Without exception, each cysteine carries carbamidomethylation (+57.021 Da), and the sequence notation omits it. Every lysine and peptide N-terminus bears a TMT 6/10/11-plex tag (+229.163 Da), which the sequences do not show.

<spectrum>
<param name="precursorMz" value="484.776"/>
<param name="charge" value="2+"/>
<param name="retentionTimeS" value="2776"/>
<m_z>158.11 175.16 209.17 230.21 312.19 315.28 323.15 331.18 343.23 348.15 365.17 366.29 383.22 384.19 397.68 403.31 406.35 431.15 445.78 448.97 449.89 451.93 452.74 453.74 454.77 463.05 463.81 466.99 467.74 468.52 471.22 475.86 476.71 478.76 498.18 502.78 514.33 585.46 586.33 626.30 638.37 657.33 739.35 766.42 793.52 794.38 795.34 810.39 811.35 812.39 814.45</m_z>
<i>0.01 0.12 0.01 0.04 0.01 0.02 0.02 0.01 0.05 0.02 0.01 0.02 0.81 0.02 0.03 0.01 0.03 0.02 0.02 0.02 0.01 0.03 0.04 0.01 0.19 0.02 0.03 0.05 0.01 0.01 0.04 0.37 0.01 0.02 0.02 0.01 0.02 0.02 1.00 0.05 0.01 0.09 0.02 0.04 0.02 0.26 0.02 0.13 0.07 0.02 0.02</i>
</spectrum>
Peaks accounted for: 175.16 is y1, 312.19 is y2, 383.22 is y3, 626.30 is y6, 343.23 is b1, 471.22 is b3, 586.33 is b4, 657.33 is b5, 794.38 is b6, 315.28 is a1, 766.42 is a6, 475.86 is parent-H2O++, 384.19 is y3 isotope, 795.34 is b6 isotope
Proposed sequence: IGADAHR
Confidence: low, 55%
Also possible: IGDAAHR - very low, 20%
The order of two neighbouring residues is in doubt.

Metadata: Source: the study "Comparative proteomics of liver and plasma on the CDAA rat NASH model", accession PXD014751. The specimen is from Rattus norvegicus. Recorded for this sample: strain: Han Wistar (RjHan:WI); time: 12 weeks on diet; diet: CDAA and CSAA animals mixed in one TMT plex. Protease for the digest: trypsin. Measured on Orbitrap Fusion Lumos (CID). Low-resolution MS/MS; allow 0.5 m/z on fragment masses.